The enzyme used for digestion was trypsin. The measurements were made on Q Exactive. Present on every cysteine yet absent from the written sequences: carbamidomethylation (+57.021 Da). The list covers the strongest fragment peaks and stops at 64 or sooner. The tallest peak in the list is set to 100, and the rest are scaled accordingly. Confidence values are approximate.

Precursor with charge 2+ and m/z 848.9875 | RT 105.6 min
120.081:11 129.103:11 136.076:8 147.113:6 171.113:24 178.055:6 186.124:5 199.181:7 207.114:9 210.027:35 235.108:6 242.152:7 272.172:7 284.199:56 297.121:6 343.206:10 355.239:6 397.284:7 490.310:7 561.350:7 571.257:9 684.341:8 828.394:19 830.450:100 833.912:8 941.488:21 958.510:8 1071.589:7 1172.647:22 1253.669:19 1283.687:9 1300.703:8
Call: AVLLQTLQPGDAVMIK, probability 99%
PTMs: none
Elemental formula: C76H133N19O22S
Theoretical neutral mass: 1695.9593 Da
Error: +0.7 ppm
Explained intensity: 66%
Bond coverage: 10 of 15
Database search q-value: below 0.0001
Measured neutral mass: 1695.960 Da
Fragment assignments:
129.103: y1-H2O
147.113: y1
171.113: b2
242.152: int LQ
284.199: b3
355.239: int LLQ
397.284: b4
490.310: y4
561.350: y5
571.257: int PGDAVM
830.450: y8
941.488: y9-NH3
958.510: y9
1071.589: y10
1172.647: y11
1283.687: y12-NH3
1300.703: y12